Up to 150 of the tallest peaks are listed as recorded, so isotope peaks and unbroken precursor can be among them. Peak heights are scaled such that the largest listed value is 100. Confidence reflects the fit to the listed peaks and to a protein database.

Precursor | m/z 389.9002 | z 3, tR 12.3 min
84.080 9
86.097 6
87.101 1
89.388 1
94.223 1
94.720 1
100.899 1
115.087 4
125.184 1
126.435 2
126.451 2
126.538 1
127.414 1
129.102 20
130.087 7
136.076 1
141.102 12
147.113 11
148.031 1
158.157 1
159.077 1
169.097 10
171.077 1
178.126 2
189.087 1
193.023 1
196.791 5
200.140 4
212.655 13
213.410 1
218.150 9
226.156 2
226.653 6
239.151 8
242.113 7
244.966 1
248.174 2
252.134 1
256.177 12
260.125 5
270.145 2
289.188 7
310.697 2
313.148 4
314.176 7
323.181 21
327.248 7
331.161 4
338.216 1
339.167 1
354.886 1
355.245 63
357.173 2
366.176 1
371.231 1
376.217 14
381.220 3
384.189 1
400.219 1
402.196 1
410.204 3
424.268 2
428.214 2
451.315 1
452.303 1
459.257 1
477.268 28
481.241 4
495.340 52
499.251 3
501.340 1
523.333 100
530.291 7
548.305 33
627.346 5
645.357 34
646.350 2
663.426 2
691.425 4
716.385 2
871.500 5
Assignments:
523.33	b5
355.25	b3
495.34	a5
645.36	y7
548.31	y6
477.27	y5
323.18	y7 2+
129.10	y1-H2O
376.22	y4
256.18	b2
141.10	int. PA-CO
147.11	y1
169.10	int. PA
218.15	y2
84.08	immonium K-NH3
239.15	b2-NH3
327.25	a3
130.09	y1-NH3
530.29	y6-H2O
314.18	y7-H2O 2+
289.19	y3
242.11	int. ATS-H2O
226.65	b4 2+
627.35	y7-H2O
260.13	int. ATS
331.16	int. ATSA
200.14	y2-H2O
691.43	b7
499.25	int. PATSAA
428.21	int. PATSA
270.15	int. PAT
310.70	b6 2+
424.27	int. RVPA
663.43	a7
178.13	b3 2+
159.08	int. SA
338.22	b3-NH3
459.26	y5-H2O
171.08	int. TS-H2O
452.30	b4
252.13	int. PAT-H2O
189.09	int. TS
First choice: VRVPAPATSAAK
Assignment confidence: 99%
Mass error: +1.4 ppm
Cleavages seen: 10 of 11
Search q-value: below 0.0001
Source protein: Mucin-7 protein (SMACR_00497, A0A8S9A2Q8)
Neutral mass: 1166.679 Da

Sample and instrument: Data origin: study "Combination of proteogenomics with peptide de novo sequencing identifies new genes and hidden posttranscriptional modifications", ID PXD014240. Sample source (organism): Sordaria macrospora. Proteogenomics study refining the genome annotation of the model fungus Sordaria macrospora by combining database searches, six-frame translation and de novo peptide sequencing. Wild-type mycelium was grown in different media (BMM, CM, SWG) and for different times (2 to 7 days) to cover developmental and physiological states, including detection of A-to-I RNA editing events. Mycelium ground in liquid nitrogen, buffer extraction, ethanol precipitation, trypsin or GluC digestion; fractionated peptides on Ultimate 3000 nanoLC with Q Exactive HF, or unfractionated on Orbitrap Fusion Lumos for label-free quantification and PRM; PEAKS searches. Experimental condition: strain: R19027 (wild type); genotype: wild type; genome: PRJNA391581; material: mycelium; time: 7 days; medium: BMM liquid medium; method: trypsin digestion, pH 8. Proteins were proteolysed with trypsin.